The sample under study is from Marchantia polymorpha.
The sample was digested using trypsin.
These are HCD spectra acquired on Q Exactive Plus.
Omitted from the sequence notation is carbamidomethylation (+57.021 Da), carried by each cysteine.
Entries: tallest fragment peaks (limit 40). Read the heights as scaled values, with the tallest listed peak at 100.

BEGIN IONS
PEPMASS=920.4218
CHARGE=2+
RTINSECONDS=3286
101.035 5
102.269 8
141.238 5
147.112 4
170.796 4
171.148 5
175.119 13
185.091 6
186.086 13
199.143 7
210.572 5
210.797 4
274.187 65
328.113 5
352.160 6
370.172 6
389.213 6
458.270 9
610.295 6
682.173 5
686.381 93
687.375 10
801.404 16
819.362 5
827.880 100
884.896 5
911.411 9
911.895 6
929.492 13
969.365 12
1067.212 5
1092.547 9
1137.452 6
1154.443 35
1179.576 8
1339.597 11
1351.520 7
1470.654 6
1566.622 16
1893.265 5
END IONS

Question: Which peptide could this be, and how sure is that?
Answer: ANPSMCSYKDPSLDVR - 0.99

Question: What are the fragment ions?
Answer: y1 (175.12) | int(PS) (185.09) | b2 (186.09) | y2 (274.19) | b4-H2O (352.16) | b4 (370.17) | y3 (389.21) | y6 (686.38) | y7 (801.40) | y14-NH3(2+) (819.36) | y14(2+) (827.88) | y15(2+) (884.90) | p-H2O(2+) (911.41) | p-NH3(2+) (911.90) | y8 (929.49) | y9 (1092.55) | b10-NH3 (1137.45) | b10 (1154.44) | y10 (1179.58) | y11 (1339.60) | y12 (1470.65) | b14 (1566.62)

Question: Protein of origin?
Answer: Chalcone synthase (AXG93_1881s1460, A0A176W4B0), residues 80 to 95; number of other genes with the same peptide: 3.

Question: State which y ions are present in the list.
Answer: y1, y2, y3, y6, y7, y8, y9, y10, y11, y12, y14 and y15.

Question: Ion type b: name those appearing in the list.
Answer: b2, b4, b10 and b14.

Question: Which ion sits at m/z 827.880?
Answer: m/z 827.880 is y14(2+): the last 14 residues (PSMCSYKDPSLDVR), charge 2+.